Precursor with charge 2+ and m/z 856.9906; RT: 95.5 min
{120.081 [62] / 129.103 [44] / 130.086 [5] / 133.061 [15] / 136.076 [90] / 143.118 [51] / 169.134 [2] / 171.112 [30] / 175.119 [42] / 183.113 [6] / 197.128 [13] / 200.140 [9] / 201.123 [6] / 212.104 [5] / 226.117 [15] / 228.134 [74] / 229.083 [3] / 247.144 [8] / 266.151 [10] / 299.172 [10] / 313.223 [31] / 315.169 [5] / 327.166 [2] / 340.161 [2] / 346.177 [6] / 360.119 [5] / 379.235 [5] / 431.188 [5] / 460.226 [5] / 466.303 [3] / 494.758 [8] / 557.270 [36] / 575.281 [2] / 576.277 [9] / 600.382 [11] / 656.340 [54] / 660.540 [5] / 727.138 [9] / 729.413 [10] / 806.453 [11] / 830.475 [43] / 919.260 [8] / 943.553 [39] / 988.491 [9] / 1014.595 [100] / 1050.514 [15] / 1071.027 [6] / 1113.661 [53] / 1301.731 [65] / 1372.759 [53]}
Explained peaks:
143.118 → a2
171.112 → b2
175.119 → y1
200.140 → a3
228.134 → b3
299.172 → int(GGIA)
600.382 → y6
830.475 → y8
943.553 → y9
1014.595 → y10
1113.661 → y11
1301.731 → y13
1372.759 → y14
Matches:
1) IGGIAGMVALTEAVAIAR (secure, 99%)
Modified residues: none | Molecular formula: C75H133N21O22S | Intensity explained: 52% | Bond coverage: 10 of 17 | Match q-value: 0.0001

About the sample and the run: The biological material was derived from Arabidopsis thaliana. The sample: strain: Col-0; material: roots; treatment: naphthyl acetic acid; dose: 5 µM; time: 3 days after treatment (17 days growth); medium: 0.3x Murashige and Skoog, 1% sucrose, liquid; extract: anti-GFP co-immunoprecipitation of crosslinked microsomes. The digestion used trypsin. Data were collected on Q Exactive.